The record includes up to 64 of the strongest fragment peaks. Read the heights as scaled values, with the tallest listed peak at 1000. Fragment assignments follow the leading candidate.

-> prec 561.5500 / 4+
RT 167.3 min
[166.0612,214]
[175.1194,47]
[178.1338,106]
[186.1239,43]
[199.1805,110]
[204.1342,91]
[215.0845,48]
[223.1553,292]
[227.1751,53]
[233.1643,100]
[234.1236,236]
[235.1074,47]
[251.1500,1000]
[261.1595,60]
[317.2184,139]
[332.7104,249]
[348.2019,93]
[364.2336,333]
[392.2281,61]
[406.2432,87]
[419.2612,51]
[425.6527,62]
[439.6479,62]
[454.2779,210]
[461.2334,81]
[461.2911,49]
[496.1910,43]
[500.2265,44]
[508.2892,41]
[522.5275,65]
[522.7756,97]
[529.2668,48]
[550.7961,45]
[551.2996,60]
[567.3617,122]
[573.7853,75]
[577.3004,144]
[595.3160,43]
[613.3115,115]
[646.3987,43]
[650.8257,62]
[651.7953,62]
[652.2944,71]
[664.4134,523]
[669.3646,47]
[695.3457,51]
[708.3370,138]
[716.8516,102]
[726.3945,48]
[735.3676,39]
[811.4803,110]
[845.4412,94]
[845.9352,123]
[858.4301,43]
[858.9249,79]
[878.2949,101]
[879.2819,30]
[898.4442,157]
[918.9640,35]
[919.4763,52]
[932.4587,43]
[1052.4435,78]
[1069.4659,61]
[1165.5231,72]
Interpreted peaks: 204.13 is y2 +GK | 317.22 is y3 +L | 454.28 is y4 +H | 567.36 is y5 +L | 664.41 is y6 +P | 332.71 is y6^2+ | 811.48 is y7 +F | 406.24 is y7^2+ | 251.15 is b2 +LH | 364.23 is b3 +I | 726.39 is b7 | 573.79 is b11^2+ | 716.85 is b13^2+ +K[Carbamyl]D | 186.12 is y2-H2O | 858.43 is y16-NH3^2+ | 845.44 is b8-H2O | 650.83 is b12-NH3^2+ | 708.34 is b13-NH3^2+ | 223.16 is a2 | 233.16 is int(IF-CO) | 235.11 is int(FS) | 261.16 is int(IF) | 348.20 is int(PLH) | 858.92 is y16-NH3^2+ 13C
ID: LHIFSGAHGPEK[Carbamyl]DFPLHLGK [more likely than not, 80%] or [Carbamyl]-LHIFSGAHGPEKDFPLHLGK [less likely, 20%]
Protein match: Mediator of DNA damage checkpoint protein 1 (MDC1, Q14676)
Protein's organism: Homo sapiens
Observed mass: 2242.171 Da

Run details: This one is from Homo sapiens. Sample conditions: strain: LoVo. Digested with trypsin. Peptide fragmentation: HCD.